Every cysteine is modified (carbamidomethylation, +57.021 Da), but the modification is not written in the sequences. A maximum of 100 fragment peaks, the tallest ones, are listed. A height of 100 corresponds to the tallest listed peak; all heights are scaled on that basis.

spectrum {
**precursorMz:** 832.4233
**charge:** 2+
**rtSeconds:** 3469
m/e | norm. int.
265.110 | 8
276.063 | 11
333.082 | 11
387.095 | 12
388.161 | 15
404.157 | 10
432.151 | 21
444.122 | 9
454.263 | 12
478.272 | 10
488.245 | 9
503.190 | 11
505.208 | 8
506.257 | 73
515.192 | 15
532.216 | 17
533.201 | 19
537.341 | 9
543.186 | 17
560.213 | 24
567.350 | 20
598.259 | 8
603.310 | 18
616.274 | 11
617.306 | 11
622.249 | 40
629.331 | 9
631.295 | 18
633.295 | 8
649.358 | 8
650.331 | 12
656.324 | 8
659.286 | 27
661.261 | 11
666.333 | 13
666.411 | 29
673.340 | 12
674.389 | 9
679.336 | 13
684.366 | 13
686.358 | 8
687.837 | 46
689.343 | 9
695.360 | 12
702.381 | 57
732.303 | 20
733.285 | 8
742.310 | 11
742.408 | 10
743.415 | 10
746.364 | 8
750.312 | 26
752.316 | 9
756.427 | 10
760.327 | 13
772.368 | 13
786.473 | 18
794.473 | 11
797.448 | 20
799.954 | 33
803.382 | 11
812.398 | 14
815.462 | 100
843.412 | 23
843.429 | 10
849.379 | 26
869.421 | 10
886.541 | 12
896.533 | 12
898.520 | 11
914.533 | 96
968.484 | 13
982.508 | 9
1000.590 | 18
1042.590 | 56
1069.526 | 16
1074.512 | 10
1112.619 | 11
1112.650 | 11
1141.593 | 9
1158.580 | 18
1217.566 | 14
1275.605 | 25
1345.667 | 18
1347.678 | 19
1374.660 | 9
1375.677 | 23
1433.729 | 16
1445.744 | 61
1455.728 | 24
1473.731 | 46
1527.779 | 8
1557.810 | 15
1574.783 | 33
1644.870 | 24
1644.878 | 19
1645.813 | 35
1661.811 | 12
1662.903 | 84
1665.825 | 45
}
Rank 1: TFKEPVIVQCDGVTA - 99%
Modified residues: only the fixed ones
Matched intensity: 44%
Backbone bonds with an ion: 9 of 14
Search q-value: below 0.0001
Measured neutral mass: 1662.832 Da
Order not fixed by the main ion series: T1-E4, C10-G12
Explained peaks:
mz,ion
388.161,int(VQC)
432.151,int(CDGV)
454.263,int(KEPV)
488.245,b4-H2O
503.190,int(VQCD)
506.257,b4
537.341,int(PVIVQ)
603.310,b5
622.249,y6
674.389,a6
684.366,b6-H2O
687.837,b12++
702.381,b6
732.303,y7-H2O
733.285,y7-NH3
750.312,y7
797.448,b7-H2O
815.462,b7
849.379,y8
886.541,a8
914.533,b8
1042.590,b9
1158.580,y11
1374.660,b12
1445.744,a13
1455.728,b13-H2O
1473.731,b13
1574.783,b14

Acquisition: Enzyme used for proteolysis: trypsin. These spectra were measured on timsTOF Pro.